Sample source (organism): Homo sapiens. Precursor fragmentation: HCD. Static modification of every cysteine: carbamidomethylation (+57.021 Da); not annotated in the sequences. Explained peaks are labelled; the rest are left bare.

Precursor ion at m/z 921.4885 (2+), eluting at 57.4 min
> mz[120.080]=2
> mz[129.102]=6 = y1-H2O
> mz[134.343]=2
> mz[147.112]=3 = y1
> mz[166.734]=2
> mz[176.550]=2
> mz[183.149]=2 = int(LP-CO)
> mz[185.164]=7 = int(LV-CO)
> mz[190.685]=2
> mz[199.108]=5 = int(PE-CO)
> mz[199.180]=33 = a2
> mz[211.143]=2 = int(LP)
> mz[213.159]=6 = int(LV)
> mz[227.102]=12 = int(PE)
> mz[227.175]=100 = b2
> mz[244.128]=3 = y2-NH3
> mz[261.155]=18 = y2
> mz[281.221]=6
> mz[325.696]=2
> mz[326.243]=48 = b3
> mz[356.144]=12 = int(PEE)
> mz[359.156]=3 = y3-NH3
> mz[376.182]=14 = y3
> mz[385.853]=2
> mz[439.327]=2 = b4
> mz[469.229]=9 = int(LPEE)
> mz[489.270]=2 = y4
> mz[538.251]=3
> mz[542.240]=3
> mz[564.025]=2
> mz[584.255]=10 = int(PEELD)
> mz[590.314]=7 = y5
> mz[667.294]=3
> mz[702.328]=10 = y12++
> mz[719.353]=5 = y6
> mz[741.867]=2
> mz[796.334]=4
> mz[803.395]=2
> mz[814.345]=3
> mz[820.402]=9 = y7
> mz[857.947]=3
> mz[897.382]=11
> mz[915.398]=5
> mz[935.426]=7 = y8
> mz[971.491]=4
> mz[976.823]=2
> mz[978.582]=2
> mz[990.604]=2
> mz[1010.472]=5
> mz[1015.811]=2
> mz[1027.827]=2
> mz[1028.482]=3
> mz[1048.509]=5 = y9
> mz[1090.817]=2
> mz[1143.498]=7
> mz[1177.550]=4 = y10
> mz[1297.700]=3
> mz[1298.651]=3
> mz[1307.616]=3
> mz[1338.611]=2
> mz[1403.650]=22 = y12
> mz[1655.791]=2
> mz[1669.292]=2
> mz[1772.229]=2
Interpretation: LLVLPEELDTETIN(+0.98)NK (0.98)
Modified residues: deamidation on N14; Calculated mass: 1840.9670 Da; Bonds covered: 13 of 15; Observed mass: 1840.962 Da